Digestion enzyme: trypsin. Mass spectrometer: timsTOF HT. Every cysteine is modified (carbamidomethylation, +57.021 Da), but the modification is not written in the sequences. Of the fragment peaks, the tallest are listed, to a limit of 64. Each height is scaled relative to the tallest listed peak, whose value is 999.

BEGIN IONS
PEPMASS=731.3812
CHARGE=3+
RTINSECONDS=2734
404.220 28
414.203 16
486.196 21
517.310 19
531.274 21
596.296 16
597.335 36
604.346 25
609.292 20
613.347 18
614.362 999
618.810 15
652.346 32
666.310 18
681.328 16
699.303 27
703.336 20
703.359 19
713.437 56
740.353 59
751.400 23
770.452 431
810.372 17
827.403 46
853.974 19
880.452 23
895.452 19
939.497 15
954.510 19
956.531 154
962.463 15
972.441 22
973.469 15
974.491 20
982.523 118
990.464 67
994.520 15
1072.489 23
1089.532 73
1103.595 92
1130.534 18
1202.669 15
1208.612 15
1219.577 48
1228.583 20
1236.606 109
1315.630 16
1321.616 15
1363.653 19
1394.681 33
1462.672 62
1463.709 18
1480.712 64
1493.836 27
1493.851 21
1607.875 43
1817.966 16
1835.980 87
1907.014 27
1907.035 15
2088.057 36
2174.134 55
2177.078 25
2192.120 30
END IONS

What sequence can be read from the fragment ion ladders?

Precursor: m/z 731.3812; charge: 3+; neutral mass: 2191.122 Da.

The y-ion series, read from the C-terminus, with a start of 19.018 (water plus a proton):
y? 404.220: +385.202 = an unassigned stretch
y? 517.310: +113.090 = L/I
y? 614.362: +97.052 = P
y? 713.437: +99.075 = V
y? 770.452: +57.015 = G
y? 956.531: +186.079 = W
y? 1103.595: +147.064 = F
y? 1202.669: +99.074 = V
y? 1493.836: +291.167 = a gap that fits K + Y (order open)
y? 1607.875: +114.039 = N
y? 1835.980: +228.105 = a gap that fits D + L/I, or E + V, or M + P, or N + N (order open)
y? 1907.014: +71.034 = A
MH+ exceeds the last y ion by 285.12, corresponding to an unassigned stretch

b ladder (N-terminus first), start = proton (1.007):
b? 486.196: +485.189 = an unassigned stretch
b? 699.303: +213.107 = a gap that fits G + R, or N + V (order open)
b? 827.403: +128.100 = K
b? 990.464: +163.061 = Y
b? 1089.532: +99.068 = V
b? 1236.606: +147.074 = F

Across the two ladders, b 486.196 to the complement of y 1835.980: 129.04 = tentatively E
Across the two ladders, b 486.196 to the complement of y 1607.875: 99.07 = V

These singly charged ions give only part of the sequence: {285.12}A{129.04}VNKYVFWGVPL{385.202}. Any L could be I.

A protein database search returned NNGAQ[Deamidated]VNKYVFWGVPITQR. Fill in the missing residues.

The gap of 285.12 is NNG, calculated 285.107.
The gap of 129.04 is Q[Deamidated], calculated 129.043.
The gap of 385.202 is TQR, calculated 385.207.
Whole peptide: calculated 2191.117 Da, measured 2191.122.

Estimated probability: 90%
Next best: NN[Deamidated]GAQVNKYVFWGVPITQR (prob. 5%)
Labelled peaks for the first candidate: 404.220 (y3); 414.203 (b8++); 486.196 (b5); 517.310 (y4); 597.335 (y5-NH3); 614.362 (y5); 618.810 (b11++); 699.303 (b7); 703.336 (b12-NH3++); 713.437 (y6); 740.353 (b13++); 770.452 (y7); 810.372 (b8-NH3); 827.403 (b8); 853.974 (y14++); 939.497 (y8-NH3); 956.531 (y8); 962.463 (a9); 972.441 (b9-H2O); 982.523 (y17++); 990.464 (b9); 1089.532 (b10); 1103.595 (y9); 1202.669 (y10); 1208.612 (a11); 1219.577 (b11-NH3); 1236.606 (b11); 1462.672 (b13-NH3); 1493.836 (y12); 1607.875 (y13); 1817.966 (y15-H2O); 1835.980 (y15); 1907.014 (y16); 2192.120 (p)